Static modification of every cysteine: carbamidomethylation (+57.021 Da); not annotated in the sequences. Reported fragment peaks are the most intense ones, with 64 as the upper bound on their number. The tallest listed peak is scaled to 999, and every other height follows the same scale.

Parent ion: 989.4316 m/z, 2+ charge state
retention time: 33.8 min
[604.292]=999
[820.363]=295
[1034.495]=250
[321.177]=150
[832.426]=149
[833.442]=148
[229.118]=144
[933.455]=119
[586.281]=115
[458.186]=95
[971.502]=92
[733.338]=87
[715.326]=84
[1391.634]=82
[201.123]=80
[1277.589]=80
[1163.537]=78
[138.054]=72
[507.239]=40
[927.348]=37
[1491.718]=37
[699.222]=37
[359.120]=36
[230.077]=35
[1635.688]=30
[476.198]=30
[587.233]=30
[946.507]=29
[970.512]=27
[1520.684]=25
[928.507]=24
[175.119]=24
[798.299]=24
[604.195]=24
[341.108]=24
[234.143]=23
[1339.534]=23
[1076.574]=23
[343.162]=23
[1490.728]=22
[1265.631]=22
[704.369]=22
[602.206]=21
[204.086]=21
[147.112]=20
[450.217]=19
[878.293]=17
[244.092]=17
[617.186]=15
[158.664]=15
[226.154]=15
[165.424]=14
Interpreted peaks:
y_1 147.112
y_2 234.143
y_3 321.177
y_4 450.217
y_5 507.239
y_6 604.292
y_7 733.338
y_8 820.363
y_9 933.455
y_10 1034.495
y_11 1163.537
y_12 1277.589
y_13 1391.634
y_14 1520.684
y_15 1635.688
b_2 229.118
b_3 343.162
b_4 458.186
b_5 587.233
y_6-H2O 586.281
y_7-H2O 715.326
b_7-NH3 798.299
b_8-NH3 927.348
a_2 201.123
int(ND) 230.077
int(EN) 244.092
int(END-H2O) 341.108
int(END) 359.120
Best candidate: VENDENNETLSEPGESSK, 0.99
PTMs: none | Elemental formula: C78H124N22O38 | Explained intensity: 77% | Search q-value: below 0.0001 | Source protein: Swi5-dependent recombination DNA repair protein 1 homolog (Sfr1, Q8BP27) | Location: 153-170 | Protein's organism: Mus musculus | Precursor neutral mass: 1976.849 Da | Stretches of unproven order: V1-E2

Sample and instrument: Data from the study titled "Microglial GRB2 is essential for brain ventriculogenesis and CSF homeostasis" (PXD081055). The sample was taken from Mus musculus. Experimental condition: material: whole brain; genotype: wild type (Grb2 fl/fl control). The sample was digested using trypsin. Fragmentation: HCD; instrument: Q Exactive Plus.